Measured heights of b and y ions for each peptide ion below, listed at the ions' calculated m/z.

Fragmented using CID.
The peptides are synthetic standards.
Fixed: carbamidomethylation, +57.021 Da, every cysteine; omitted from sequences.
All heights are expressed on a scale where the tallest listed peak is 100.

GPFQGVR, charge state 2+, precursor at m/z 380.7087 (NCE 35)
703.389(1) [y6+]
606.336(92) [y5+]
586.298(9) [b6+]
487.230(8) [b5+]
459.267(77) [y4+]
430.208(32) [b4+]
352.198(42) [y6++]
331.209(100) [y3+]
303.672(53) [y5++]
302.150(31) [b3+]
274.187(32) [y2+]
230.137(1) [y4++]
175.119(22) [y1+]
155.081(29) [b2+]

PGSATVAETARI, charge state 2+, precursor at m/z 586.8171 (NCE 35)
1075.574(9) [y11+]
1041.532(1) [b11+]
1018.553(13) [y10+]
931.521(9) [y9+]
885.431(1) [b10+]
860.484(44) [y8+]
814.394(2) [b9+]
759.436(44) [y7+]
713.346(7) [b8+]
660.367(100) [y6+]
589.330(1) [y5+]
538.291(1) [y11++]
521.270(64) [b11++]
513.267(19) [b6+]
509.780(1) [y10++]
466.264(1) [y9++]
460.288(23) [y4+]
414.198(8) [b5+]
380.222(1) [y7++]
359.240(7) [y3+]
313.151(10) [b4+]
288.203(4) [y2+]
242.114(7) [b3+]

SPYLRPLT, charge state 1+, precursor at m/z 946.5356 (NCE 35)
859.504(4) [y7+]
827.477(57) [b7+]
762.451(24) [y6+]
714.393(4) [b6+]
617.341(100) [b5+]
599.388(16) [y5+]
486.303(4) [y4+]
461.239(12) [b4+]
348.155(18) [b3+]
330.202(8) [y3+]

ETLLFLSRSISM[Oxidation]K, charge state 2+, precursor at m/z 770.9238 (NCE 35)
1411.798(1) [y12+]
1394.735(23) [b12+]
1310.750(5) [y11+]
1247.699(36) [b11+]
1197.666(20) [y10+]
1160.667(100) [b10+]
1084.582(99) [y9+]
1047.583(18) [b9+]
960.551(34) [b8+]
937.514(76) [y8+]
824.429(79) [y7+]
804.450(2) [b7+]
737.397(27) [y6+]
717.418(29) [b6+]
706.403(50) [y12++]
697.871(8) [b12++]
655.879(34) [y11++]
624.353(16) [b11++]
604.334(14) [b5+]
599.337(33) [y10++]
581.296(19) [y5+]
580.837(1) [b10++]
542.795(12) [y9++]
524.295(3) [b9++]
494.264(9) [y4+]
480.779(3) [b8++]
469.260(2) [y8++]
457.266(18) [b4+]
412.718(7) [y7++]
381.180(39) [y3+]
369.202(1) [y6++]
344.182(22) [b3+]
294.148(8) [y2+]
231.098(2) [b2+]

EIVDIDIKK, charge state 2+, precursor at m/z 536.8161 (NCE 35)
943.582(1) [y8+]
926.519(5) [b8+]
830.498(100) [y7+]
798.424(6) [b7+]
731.430(68) [y6+]
685.340(13) [b6+]
616.403(62) [y5+]
570.313(4) [b5+]
503.319(36) [y4+]
472.295(14) [y8++]
457.229(15) [b4+]
415.753(38) [y7++]
388.292(35) [y3+]
366.219(5) [y6++]
342.202(6) [b3+]
308.705(1) [y5++]
275.208(6) [y2+]
243.134(21) [b2+]

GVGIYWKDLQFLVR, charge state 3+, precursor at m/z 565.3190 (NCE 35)
1420.762(1) [b12+]
1160.610(1) [b10+]
1032.551(1) [b9+]
1018.604(1) [y8+]
919.467(1) [b8+]
890.509(1) [y7+]
804.440(1) [b7+]
775.482(1) [y6+]
769.430(84) [y12++]
760.419(2) [b13++]
740.919(5) [y11++]
710.885(2) [b12++]
684.377(100) [y10++]
676.345(3) [b6+]
662.398(5) [y5+]
654.343(3) [b11++]
602.846(21) [y9++]
580.809(3) [b10++]
534.340(14) [y4+]
516.779(4) [b9++]
509.806(4) [y8++]
490.266(5) [b5+]
460.237(1) [b8++]
388.245(2) [y6++]
387.271(4) [y3+]
331.703(1) [y5++]
327.203(8) [b4+]
274.187(2) [y2+]
267.674(1) [y4++]
214.119(3) [b3+]
194.139(1) [y3++]
175.119(1) [y1+]

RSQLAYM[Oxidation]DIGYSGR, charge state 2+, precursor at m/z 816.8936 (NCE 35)
1476.679(3) [y13+]
1458.668(2) [b13+]
1401.647(1) [b12+]
1389.647(1) [y12+]
1314.615(2) [b11+]
1261.588(1) [y11+]
1151.551(2) [b10+]
1148.504(1) [y10+]
1094.530(3) [b9+]
1077.467(2) [y9+]
981.446(57) [b8+]
914.404(1) [y8+]
866.419(2) [b7+]
767.368(7) [y7+]
719.383(3) [b6+]
701.327(1) [b12++]
695.327(2) [y12++]
657.811(1) [b11++]
652.341(100) [y6+]
631.298(1) [y11++]
576.279(1) [b10++]
556.320(2) [b5+]
539.257(3) [y5+]
539.237(3) [y9++]
491.227(1) [b8++]
485.283(2) [b4+]
482.236(1) [y4+]
433.713(1) [b7++]
384.188(1) [y7++]
372.199(1) [b3+]
319.172(1) [y3+]
244.140(1) [b2+]
232.140(1) [y2+]

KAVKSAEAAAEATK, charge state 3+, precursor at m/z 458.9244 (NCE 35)
1127.605(1) [b12+]
1076.558(1) [y11+]
1056.568(1) [b11+]
948.463(10) [y10+]
927.526(1) [b10+]
861.431(4) [y9+]
856.489(2) [b9+]
790.394(9) [y8+]
785.452(3) [b8+]
714.414(5) [b7+]
661.352(38) [y7+]
623.836(100) [y13++]
614.830(16) [b13++]
590.314(54) [y6+]
588.317(26) [y12++]
585.372(4) [b6+]
564.306(7) [b12++]
538.783(13) [y11++]
528.788(9) [b11++]
519.277(56) [y5+]
514.335(3) [b5+]
474.735(1) [y10++]
464.267(2) [b10++]
448.240(20) [y4+]
431.219(4) [y9++]
428.748(7) [b9++]
427.303(8) [b4+]
395.701(2) [y8++]
393.229(10) [b8++]
357.711(6) [b7++]
331.179(7) [y7++]
319.198(20) [y3+]
299.208(10) [b3+]
295.661(6) [y6++]
293.190(1) [b6++]
260.142(2) [y5++]
257.671(1) [b5++]
248.160(5) [y2+]
214.155(1) [b4++]
200.139(1) [b2+]
160.102(1) [y3++]
147.113(4) [y1+]

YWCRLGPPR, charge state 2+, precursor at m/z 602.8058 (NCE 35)
1041.541(8) [y8+]
1030.493(25) [b8+]
933.440(12) [b7+]
855.462(19) [y7+]
836.387(61) [b6+]
779.366(35) [b5+]
695.431(12) [y6+]
666.282(42) [b4+]
539.330(100) [y5+]
521.274(64) [y8++]
515.750(25) [b8++]
510.181(26) [b3+]
467.224(13) [b7++]
428.235(24) [y7++]
426.246(66) [y4+]
390.187(6) [b5++]
369.224(50) [y3+]
350.150(29) [b2+]
348.219(12) [y6++]
272.172(19) [y2+]
270.169(7) [y5++]
175.119(20) [y1+]